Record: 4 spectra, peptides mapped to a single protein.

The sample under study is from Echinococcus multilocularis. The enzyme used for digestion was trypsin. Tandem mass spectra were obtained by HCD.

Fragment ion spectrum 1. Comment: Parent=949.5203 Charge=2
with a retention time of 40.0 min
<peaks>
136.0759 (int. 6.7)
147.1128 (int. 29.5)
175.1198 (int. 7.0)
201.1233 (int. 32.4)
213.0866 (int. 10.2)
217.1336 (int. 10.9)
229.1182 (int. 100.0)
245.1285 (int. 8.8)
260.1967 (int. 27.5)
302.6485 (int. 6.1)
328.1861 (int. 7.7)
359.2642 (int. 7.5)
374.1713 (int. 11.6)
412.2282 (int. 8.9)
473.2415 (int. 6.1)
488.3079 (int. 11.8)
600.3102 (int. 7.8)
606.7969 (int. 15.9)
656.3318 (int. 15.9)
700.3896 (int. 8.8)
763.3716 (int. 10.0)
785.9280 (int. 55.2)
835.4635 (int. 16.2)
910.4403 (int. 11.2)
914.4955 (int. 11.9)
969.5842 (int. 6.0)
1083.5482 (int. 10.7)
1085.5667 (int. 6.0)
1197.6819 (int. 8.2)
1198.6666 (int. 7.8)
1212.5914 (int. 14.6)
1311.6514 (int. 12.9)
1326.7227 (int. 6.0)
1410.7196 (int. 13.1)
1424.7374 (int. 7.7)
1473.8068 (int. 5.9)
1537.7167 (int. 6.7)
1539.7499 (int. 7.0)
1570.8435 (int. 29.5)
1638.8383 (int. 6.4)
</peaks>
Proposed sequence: VEVPFEVERLPDEVLK
Confidence in the match: 99%
Ions assigned:
  147.1128 y1
  260.1967 y2
  359.2642 y3
  488.3079 y4
  700.3896 y6
  969.5842 y8
  1197.6819 y10
  1326.7227 y11
  1473.8068 y12
  1570.8435 y13
  785.9280 y13^2
  835.4635 y14^2
  229.1182 b2
  328.1861 b3
  1085.5667 b9
  1198.6666 b10
  1410.7196 b12
  1539.7499 b13
  1638.8383 b14
  201.1233 a2
  213.0866 PD internal
  217.1336 PF-28 internal
  245.1285 PF internal
  374.1713 PFE internal
  473.2415 EVPF internal

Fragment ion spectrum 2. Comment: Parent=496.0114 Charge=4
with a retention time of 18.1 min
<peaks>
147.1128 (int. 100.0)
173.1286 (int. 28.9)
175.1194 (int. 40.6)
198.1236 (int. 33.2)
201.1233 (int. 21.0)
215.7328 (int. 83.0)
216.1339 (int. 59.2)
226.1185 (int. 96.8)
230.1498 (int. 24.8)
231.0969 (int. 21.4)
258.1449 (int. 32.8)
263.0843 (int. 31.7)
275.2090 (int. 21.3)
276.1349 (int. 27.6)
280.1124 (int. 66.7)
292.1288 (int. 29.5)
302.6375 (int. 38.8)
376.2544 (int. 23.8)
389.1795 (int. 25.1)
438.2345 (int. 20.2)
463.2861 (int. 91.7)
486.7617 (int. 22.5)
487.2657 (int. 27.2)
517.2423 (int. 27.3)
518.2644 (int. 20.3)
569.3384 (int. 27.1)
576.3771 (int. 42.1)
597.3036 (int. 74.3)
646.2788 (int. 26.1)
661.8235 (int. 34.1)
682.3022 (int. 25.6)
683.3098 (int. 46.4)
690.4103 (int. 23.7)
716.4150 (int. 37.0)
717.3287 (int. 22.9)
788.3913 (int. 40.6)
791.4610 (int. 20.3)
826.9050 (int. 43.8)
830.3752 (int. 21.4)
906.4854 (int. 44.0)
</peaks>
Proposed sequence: ISKPQYQTEDTNLSTKK
Confidence in the match: 99%
Ions assigned:
  147.1128 y1
  275.2090 y2
  376.2544 y3
  463.2861 y4
  576.3771 y5
  690.4103 y6
  791.4610 y7
  906.4854 y8
  518.2644 y9^2
  826.9050 y14^2
  201.1233 b2
  173.1286 a2
  389.1795 PQY internal
  517.2423 PQYQ internal

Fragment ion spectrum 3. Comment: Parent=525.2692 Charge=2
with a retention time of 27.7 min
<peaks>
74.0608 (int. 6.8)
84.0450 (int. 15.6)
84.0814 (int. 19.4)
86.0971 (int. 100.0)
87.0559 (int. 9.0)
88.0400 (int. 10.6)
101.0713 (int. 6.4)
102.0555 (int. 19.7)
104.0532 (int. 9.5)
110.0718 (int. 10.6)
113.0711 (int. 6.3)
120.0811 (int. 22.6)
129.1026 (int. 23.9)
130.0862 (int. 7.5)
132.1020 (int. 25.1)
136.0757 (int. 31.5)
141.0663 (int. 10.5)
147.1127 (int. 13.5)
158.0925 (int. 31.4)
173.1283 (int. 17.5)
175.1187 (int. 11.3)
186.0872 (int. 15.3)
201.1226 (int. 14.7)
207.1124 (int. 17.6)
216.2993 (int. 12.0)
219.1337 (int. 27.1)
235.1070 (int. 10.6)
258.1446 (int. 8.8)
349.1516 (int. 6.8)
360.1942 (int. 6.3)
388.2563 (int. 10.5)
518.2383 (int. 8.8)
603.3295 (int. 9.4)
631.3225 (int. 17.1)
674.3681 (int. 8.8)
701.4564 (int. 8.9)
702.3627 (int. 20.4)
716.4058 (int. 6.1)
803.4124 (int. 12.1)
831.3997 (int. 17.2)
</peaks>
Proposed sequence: RMETIAESL
Confidence in the match: 99%
Ions assigned:
  132.1020 y1
  219.1337 y2
  518.2383 b4
  631.3225 b5
  702.3627 b6
  831.3997 b7
  201.1226 y2-18
  603.3295 a5
  674.3681 a6
  803.4124 a7
  74.0608 immonium T
  84.0450 immonium E-18
  86.0971 immonium L/I
  102.0555 immonium E
  104.0532 immonium M

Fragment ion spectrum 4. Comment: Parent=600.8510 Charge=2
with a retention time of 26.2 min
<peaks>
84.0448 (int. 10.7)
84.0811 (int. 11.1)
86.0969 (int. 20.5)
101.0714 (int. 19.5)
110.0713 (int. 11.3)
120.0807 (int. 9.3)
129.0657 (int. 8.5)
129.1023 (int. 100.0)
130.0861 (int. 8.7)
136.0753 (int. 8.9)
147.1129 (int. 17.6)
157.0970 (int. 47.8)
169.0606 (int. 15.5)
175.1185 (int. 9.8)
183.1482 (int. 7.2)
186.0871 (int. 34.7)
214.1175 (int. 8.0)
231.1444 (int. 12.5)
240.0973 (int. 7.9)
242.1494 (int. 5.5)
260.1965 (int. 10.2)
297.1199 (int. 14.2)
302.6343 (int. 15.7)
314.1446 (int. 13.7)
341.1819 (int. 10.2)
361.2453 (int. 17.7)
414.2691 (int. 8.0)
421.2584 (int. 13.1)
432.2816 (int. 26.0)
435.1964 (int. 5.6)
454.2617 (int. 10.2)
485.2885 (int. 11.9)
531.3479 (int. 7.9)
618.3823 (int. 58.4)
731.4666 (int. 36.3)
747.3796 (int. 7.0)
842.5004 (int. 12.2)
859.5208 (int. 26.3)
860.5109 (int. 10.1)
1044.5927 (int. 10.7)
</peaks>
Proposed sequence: GVGQQISVATIK
Confidence in the match: 99%
Ions assigned:
  147.1129 y1
  260.1965 y2
  361.2453 y3
  432.2816 y4
  531.3479 y5
  618.3823 y6
  731.4666 y7
  859.5208 y8
  157.0970 b2
  214.1175 b3
  130.0861 y1-17
  414.2691 y4-18
  842.5004 y8-17
  421.2584 y8-18^2
  485.2885 y9-18^2
  129.1023 a2
  186.0871 GQ internal
  242.1494 QI internal
  314.1446 GQQ internal
  84.0448 immonium Q-17
  84.0811 immonium K-17
  86.0969 immonium L/I
  101.0714 immonium Q

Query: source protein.
Dolichyl-diphosphooligosaccharide--protein glycosyltransferase subunit 1 (EmuJ_000996800, A0A068YBT8).

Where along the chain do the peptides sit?
GVGQQISVATIK (249-260), VEVPFEVERLPDEVLK (362-377), ISKPQYQTEDTNLSTKK (556-572), RMETIAESL (578-586).

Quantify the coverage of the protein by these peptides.
9% (54 of 586 residues).